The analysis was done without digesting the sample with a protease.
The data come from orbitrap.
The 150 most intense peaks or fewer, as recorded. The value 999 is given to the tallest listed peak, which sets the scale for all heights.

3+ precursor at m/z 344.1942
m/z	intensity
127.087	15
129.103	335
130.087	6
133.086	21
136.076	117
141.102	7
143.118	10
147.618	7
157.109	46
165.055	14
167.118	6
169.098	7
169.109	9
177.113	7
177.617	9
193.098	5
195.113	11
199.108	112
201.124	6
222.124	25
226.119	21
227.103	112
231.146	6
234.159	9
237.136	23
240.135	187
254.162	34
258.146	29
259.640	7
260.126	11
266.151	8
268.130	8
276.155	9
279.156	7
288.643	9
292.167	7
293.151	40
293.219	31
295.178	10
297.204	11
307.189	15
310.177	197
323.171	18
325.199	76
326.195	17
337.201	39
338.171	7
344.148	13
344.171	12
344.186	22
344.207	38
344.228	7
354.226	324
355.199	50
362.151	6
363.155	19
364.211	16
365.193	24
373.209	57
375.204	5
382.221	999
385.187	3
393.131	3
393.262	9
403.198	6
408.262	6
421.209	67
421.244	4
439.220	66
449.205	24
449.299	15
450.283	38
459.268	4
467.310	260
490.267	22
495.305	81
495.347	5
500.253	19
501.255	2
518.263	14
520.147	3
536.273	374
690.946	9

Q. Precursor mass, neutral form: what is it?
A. 1029.561 Da. Working: subtract the proton mass 1.00728 from the m/z, then multiply by 3.

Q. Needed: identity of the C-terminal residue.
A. Tyrosine, Y.

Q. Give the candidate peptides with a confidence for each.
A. RPAGLPEKY, probability 99%

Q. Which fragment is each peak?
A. b4 (382.221), y4 (536.273), a4 (354.226), a5 (467.310), y2 (310.177), int(EK-H2O) (240.135), immonium Y (136.076), int(PE-CO) (199.108), int(PE) (227.103), b5 (495.305), b3 (325.199), y3-H2O (421.209), y3 (439.220), int(PEK) (355.199), y2-NH3 (293.151), b2 (254.162), int(EK) (258.146), b4-NH3 (365.193), b2-NH3 (237.136), int(PAG) (226.119), b4-H2O (364.211), b3-H2O (307.189), y4-H2O (518.263), a3 (297.204), y4-NH3++ (260.126), int(PA-CO) (141.102), y2-H2O (292.167), int(PA) (169.098)

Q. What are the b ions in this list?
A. b2, b3, b4 and b5.

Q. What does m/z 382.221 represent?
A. Identity of m/z 382.221: b4 - the first 4 residues (RPAG), charge 1+.